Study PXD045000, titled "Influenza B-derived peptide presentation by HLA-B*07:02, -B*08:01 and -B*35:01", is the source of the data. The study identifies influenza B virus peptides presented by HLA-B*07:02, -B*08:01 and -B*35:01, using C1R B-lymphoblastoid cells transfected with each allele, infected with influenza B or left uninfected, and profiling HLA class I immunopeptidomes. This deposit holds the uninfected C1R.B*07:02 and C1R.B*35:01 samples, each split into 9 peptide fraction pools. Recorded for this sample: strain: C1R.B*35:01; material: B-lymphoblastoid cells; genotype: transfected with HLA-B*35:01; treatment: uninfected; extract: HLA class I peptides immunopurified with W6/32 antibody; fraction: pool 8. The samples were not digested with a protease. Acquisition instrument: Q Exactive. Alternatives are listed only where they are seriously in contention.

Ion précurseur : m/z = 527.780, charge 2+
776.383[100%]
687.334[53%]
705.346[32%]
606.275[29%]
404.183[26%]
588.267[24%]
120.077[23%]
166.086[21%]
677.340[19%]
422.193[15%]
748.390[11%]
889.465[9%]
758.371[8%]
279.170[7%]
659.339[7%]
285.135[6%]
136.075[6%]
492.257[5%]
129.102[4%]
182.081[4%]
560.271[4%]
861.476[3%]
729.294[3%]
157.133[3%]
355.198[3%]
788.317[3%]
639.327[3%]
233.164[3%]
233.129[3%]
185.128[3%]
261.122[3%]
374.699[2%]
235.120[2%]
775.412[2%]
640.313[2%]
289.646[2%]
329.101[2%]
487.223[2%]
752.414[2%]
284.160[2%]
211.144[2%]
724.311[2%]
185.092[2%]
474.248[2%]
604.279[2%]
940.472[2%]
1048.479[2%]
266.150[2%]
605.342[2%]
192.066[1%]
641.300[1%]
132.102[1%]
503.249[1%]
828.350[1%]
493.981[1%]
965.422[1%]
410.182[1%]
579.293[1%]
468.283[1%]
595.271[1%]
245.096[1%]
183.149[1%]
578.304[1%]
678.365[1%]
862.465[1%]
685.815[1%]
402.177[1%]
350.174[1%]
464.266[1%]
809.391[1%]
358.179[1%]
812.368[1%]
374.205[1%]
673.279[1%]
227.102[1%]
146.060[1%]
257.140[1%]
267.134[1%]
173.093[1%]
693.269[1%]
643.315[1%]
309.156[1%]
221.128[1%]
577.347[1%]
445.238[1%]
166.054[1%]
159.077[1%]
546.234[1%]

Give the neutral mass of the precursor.
1053.545 Da = 2 × (m/z − 1.00728).

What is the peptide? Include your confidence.
HFHPSVALF
Est. probability: 99%

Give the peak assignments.
m/z 157.133: internal AL-CO
m/z 166.086: y1
m/z 185.092: internal PS
m/z 185.128: internal AL
m/z 235.120: internal HP
m/z 257.140: a2
m/z 266.150: internal PSV-H2O
m/z 279.170: y2
m/z 284.160: internal PSV
m/z 285.135: b2
m/z 355.198: internal PSVA
m/z 404.183: b3-H2O
m/z 422.193: b3
m/z 445.238: b8++
m/z 468.283: internal PSVAL
m/z 588.267: b5-H2O
m/z 606.275: b5
m/z 687.334: b6-H2O
m/z 705.346: b6
m/z 748.390: a7
m/z 752.414: y7-H2O
m/z 758.371: b7-H2O
m/z 776.383: b7
m/z 861.476: a8
m/z 889.465: b8

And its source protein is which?
CCAAT/enhancer-binding protein zeta (CEBPZ, Q03701), residues 722 to 730.

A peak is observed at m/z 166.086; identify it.
The peak at m/z 166.086 belongs to y1, i.e. the last residue (F), charge 1+.